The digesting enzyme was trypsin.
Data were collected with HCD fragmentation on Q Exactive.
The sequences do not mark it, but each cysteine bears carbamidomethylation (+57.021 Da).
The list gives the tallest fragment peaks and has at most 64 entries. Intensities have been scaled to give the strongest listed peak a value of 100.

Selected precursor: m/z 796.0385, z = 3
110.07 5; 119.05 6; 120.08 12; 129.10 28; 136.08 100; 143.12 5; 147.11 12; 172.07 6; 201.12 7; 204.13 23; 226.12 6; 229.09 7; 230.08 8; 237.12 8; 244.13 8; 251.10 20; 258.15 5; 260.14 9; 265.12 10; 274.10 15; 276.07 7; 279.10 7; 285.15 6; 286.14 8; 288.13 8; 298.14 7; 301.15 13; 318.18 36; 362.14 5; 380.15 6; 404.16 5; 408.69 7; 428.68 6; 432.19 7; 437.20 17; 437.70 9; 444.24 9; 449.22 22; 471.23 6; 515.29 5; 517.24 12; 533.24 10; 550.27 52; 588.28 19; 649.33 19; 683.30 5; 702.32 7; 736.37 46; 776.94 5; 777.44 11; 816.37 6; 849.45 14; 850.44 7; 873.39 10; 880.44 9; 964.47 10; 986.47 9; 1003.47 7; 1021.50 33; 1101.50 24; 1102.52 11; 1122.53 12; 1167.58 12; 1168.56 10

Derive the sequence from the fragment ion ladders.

Charge 3+ and m/z 796.0385 put the neutral mass of the precursor at 2385.094 Da.

Take water plus a proton (19.018) as the start and read the y series from the C-terminus:
y1 147.11: +128.09 = K
y2 204.13: +57.02 = G
y3 318.18: +114.05 = N
y4 449.22: +131.04 = M
y5 550.27: +101.05 = T
y6 649.33: +99.06 = V
y7 736.37: +87.04 = S
y8 849.45: +113.08 = L/I
y9 964.47: +115.02 = D
y10 1021.50: +57.03 = G
y11 1122.53: +101.03 = T
What is left from the last y ion to MH+: 1263.57 = a stretch that the mass alone does not identify

b ions read from the N-terminal end; the starting point is a proton (1.007):
b2 244.13: +243.12 = perhaps D + K, or R + S (order unknown)
b3 404.16: +160.03 = C(+57.02)
b4 517.24: +113.08 = L/I
b5 588.28: +71.04 = A
b6 702.32: +114.04 = N
b7 816.37: +114.05 = N
b8 873.39: +57.02 = G
b9 986.47: +113.08 = L/I
b10 1101.50: +115.03 = D

Across the two ladders, b 1101.50 to the complement of y 1122.53: 163.08 = Y

So far the sequence reads {243.12}CLANNGLDYTGDLSVTMNGK, with masses in place of the unread parts. Mass does not tell L from I, so L stands for either.

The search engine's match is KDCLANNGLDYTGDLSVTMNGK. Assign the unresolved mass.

KD weighs 243.122, for the gap of 243.12.
Whole peptide: calculated 2385.094 Da, measured 2385.094.

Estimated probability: 99%
Explained peaks:
ion	m/z
y1-H2O	129.10
Imm-Y	136.08
y1	147.11
internal NG	172.07
internal LS	201.12
y2	204.13
b2-H2O	226.12
internal NN	229.09
internal YT-CO	237.12
b2	244.13
internal DY-CO	251.10
internal YT	265.12
internal TGD	274.10
internal DC	276.07
internal DY	279.10
internal NGL	285.15
internal GLD	286.14
y3-NH3	301.15
y3	318.18
internal DYT-H2O	362.14
internal DYT	380.15
b3	404.16
b7(2+)	408.69
b8-NH3(2+)	428.68
y4-NH3	432.19
b8(2+)	437.20
y4	449.22
b4	517.24
y5-NH3	533.24
y5	550.27
b5	588.28
y6	649.33
b12(2+)	683.30
b6	702.32
y7	736.37
b7	816.37
y8	849.45
b8	873.39
y9	964.47
b9	986.47
y10-H2O	1003.47
y10	1021.50
b10	1101.50
y11	1122.53